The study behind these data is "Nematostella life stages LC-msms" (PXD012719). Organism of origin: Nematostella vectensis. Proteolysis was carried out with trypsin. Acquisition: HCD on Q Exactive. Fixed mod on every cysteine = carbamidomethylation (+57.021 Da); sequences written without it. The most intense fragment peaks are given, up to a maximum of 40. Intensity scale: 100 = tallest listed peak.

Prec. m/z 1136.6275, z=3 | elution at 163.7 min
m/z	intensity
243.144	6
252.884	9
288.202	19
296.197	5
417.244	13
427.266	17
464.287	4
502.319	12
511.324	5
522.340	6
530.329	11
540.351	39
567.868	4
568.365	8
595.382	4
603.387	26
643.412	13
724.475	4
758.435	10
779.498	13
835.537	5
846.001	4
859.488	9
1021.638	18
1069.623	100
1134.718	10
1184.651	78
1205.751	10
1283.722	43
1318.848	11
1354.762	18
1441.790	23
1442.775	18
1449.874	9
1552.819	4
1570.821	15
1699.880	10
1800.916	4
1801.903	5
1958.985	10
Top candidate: LANKIPVVSVIAIMGTTEESAVDPLTDILELR (confidence 99%)
Modifications: none
Chemical formula: C151H259N37O49S
Theoretical neutral mass: 3406.8633 Da
Mass error: -0.8 ppm
Explained intensity: 90%
Backbone bonds with an ion: 22 of 31
Measured neutral mass: 3406.861 Da
Residues the ladder does not order: L1-K4, P6-V8, S9-V10, G15-T16, P24-L25, L31-R32
Interpreted peaks: 288.202 -> y2, 417.244 -> y3, 530.329 -> y4, 643.412 -> y5, 758.435 -> y6, 859.488 -> y7, 1069.623 -> y9, 1184.651 -> y10, 1283.722 -> y11, 1354.762 -> y12, 1441.790 -> y13, 1570.821 -> y14, 1699.880 -> y15, 1800.916 -> y16, 1958.985 -> y18, 427.266 -> b4, 540.351 -> b5, 835.537 -> b8, 1021.638 -> b10, 511.324 -> b10++, 1134.718 -> b11, 567.868 -> b11++, 1205.751 -> b12, 603.387 -> b12++, 1318.848 -> b13, 1449.874 -> b14, 1552.819 -> y14-H2O, 522.340 -> b5-H2O, 502.319 -> b10-H2O++, 846.001 -> b17-H2O++, 243.144 -> NK internal, 296.197 -> PVV internal, 595.382 -> PVVSVI internal